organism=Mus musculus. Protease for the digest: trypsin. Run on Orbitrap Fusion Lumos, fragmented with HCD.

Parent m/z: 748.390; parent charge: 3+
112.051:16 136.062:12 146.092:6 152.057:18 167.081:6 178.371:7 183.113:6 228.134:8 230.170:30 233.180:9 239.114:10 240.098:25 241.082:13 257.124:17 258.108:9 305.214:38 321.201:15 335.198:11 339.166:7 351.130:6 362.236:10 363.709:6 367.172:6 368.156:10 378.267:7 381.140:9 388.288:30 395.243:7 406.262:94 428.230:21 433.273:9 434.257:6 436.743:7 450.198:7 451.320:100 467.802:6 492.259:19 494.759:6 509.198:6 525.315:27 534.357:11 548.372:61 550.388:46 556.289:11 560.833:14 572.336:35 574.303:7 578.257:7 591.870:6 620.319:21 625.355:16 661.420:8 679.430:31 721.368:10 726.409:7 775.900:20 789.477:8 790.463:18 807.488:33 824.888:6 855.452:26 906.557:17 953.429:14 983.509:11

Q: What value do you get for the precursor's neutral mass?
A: With 1.00728 as the proton mass, (m/z − 1.00728) × 3 = 2242.148 Da.

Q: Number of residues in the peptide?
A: The peptide is 14 residues long.

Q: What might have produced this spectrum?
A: (tmtpro)-TPS(ph)PGEQQQVQEVK(tmtpro) (very high, 98%)

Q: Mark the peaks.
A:
y1+: 451.320
y2+: 550.388
y3+: 679.430
y4+: 807.488
y5+: 906.557
b1+: 406.262
b6+: 953.429
y3-H2O+: 661.420
y4-H2O+: 789.477
y4-NH3+: 790.463
y4-H2O++: 395.243
b3-H3PO4+: 572.336
b5-H3PO4+: 726.409
b6-H3PO4+: 855.452
b7-H3PO4+: 983.509
a1+: 378.267
int. QV: 228.134
int. EQ-H2O: 240.098
int. QQ: 257.124
int. EQ: 258.108
tag ion: 305.214

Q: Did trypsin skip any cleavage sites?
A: Zero.